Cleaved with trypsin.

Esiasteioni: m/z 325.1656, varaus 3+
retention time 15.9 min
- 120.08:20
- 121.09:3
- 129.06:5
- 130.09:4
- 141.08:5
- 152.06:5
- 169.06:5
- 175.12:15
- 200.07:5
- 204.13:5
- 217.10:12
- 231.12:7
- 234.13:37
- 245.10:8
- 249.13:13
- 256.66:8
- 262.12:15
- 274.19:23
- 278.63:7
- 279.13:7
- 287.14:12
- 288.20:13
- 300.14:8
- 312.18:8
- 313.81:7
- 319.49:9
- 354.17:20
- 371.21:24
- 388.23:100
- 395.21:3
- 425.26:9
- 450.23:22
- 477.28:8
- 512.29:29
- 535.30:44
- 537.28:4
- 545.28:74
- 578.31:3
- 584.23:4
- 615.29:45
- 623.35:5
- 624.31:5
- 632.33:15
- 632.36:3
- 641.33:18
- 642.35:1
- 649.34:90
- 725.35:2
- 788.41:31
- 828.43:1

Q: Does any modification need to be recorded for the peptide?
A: None to report.

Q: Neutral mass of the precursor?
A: 972.475 Da. Working: subtract the proton mass 1.00728 from the m/z, then multiply by 3.

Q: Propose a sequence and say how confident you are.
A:
1. GQFESHLR - 99%

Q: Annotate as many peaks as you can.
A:
120.08,imm. F
169.06,b2-NH3
175.12,y1
256.66,y4²⁺
288.20,y2
312.18,y5-H2O²⁺
319.49,precursor-NH3³⁺
425.26,y3
450.23,y7-NH3²⁺
512.29,y4
623.35,y5-H2O
624.31,y5-NH3
641.33,y5
788.41,y6

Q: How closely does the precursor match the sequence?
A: The deviation from the calculated m/z of 325.1665 is -2.8 ppm.